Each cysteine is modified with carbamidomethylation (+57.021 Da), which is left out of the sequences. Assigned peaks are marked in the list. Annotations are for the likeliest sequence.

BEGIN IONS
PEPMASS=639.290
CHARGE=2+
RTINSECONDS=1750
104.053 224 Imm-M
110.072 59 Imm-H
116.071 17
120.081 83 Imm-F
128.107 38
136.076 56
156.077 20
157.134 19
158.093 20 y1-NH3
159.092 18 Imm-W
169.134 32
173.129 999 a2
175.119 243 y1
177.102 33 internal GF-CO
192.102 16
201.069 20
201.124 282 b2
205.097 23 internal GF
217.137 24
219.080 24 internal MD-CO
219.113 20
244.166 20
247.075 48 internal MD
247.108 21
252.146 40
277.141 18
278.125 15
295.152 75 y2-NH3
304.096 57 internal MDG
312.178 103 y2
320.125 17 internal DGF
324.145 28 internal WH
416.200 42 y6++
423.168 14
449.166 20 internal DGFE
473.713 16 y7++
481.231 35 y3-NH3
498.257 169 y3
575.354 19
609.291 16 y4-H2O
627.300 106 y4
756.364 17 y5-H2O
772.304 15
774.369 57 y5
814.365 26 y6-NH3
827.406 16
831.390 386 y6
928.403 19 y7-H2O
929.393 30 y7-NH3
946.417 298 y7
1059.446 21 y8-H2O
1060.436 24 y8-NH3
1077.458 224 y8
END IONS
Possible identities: {"SLMDGFEWHR": 0.99}
PTMs: none | Elemental formula: C57H80N16O16S | Monoisotopic mass: 1276.5659 Da | From protein: Klotho (KL, Q9UEF7) | Protein positions: 459-468 | Taxon: Homo sapiens | Neutral mass: 1276.565 Da | Stretches of unproven order: S1-L2

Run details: The biological source of the sample is Homo sapiens. Spectra were acquired by HCD fragmentation.